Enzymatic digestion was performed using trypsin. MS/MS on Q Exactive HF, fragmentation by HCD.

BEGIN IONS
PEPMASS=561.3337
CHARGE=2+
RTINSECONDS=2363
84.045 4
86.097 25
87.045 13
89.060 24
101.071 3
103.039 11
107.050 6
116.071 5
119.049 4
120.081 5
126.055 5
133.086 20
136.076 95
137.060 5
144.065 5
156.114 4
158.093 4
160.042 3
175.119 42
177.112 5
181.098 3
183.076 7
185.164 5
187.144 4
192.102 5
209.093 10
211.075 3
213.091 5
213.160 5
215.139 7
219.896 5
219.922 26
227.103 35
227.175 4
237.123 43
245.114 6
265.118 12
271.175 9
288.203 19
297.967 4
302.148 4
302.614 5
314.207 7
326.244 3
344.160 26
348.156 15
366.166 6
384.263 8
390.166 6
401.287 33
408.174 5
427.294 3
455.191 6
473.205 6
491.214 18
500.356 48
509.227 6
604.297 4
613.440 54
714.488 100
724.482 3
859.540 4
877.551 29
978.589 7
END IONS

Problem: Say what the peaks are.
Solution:
* 175.12 = y1
* 288.20 = y2
* 401.29 = y3
* 500.36 = y4
* 613.44 = y5
* 714.49 = y6
* 877.55 = y7
* 144.07 = b1
* 245.11 = b2
* 408.17 = b3
* 509.23 = b4
* 158.09 = y1-NH3
* 271.18 = y2-NH3
* 384.26 = y3-NH3
* 859.54 = y7-H2O
* 227.10 = b2-H2O
* 390.17 = b3-H2O
* 491.21 = b4-H2O
* 604.30 = b5-H2O
* 116.07 = a1
* 185.16 = int LV-CO
* 187.14 = int TL-CO
* 213.16 = int LV
* 215.14 = int TL
* 227.18 = int LL
* 237.12 = int TY-CO
* 265.12 = int TY
* 314.21 = int TLV
* 326.24 = int LVL
* 348.16 = int TYT-H2O
* 366.17 = int TYT
* 427.29 = int TLVL
* 86.10 = imm L/I
* 136.08 = imm Y

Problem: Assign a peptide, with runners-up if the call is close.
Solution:
  (ac)-TTYTLVLLR (prob. 99%)

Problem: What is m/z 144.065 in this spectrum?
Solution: The annotation at m/z 144.065 is b1, which stands for the first residue (T), charge 1+.